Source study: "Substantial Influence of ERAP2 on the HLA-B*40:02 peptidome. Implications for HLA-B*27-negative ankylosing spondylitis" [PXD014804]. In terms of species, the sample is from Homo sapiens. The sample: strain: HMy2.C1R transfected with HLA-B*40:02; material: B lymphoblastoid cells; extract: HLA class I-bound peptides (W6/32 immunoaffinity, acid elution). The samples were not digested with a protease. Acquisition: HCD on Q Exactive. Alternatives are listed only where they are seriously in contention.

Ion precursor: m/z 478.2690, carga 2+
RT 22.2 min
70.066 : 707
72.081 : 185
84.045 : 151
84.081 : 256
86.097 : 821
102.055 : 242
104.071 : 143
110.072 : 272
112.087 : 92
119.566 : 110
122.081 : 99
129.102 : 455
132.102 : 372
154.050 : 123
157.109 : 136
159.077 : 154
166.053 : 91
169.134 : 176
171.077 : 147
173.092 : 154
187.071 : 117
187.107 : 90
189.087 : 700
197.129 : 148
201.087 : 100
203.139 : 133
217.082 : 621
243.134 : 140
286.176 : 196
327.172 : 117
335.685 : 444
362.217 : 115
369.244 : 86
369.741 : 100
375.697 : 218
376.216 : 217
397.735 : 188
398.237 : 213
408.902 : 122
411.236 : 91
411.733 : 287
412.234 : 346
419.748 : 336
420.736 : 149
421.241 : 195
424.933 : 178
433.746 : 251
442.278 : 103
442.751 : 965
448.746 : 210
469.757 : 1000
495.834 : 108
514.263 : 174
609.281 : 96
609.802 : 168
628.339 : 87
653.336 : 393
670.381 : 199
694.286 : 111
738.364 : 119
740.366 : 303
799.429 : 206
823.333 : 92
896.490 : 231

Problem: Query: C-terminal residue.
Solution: Alanine (A)

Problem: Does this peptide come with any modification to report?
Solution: No, nothing to report.

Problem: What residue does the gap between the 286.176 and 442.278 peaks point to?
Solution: Spacing 156.102 -> arginine (R), residue mass 156.101.

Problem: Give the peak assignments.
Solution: 469.757 = precursor-NH3(2+), 70.066 = imm(P), 335.685 = b5(2+), 653.336 = b5-NH3, 433.746 = b7(2+), 102.055 = imm(E), 375.697 = b6-NH3(2+), 799.429 = y7, 670.381 = y6, 286.176 = y3, 72.081 = imm(V), 514.263 = b4, 84.045 = imm(E-H2O), 327.172 = b5-NH3(2+), 442.278 = y4, 112.087 = imm(R-NH3)

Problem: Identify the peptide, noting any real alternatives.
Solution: REVERPVA - secure

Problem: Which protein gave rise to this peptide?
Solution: Mediator of DNA damage checkpoint protein 1 (MDC1, Q14676), residues 917 to 924.

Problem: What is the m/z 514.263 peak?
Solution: mz=514.263; ion=b4; description=the first 4 residues (REVE), charge 1+

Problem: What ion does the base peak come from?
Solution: m/z 469.757 is assigned as precursor-NH3(2+), that is, the whole peptide after loss of ammonia.

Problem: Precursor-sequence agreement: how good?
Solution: The mass error is -1.3 ppm, as the calculated m/z is 478.2696.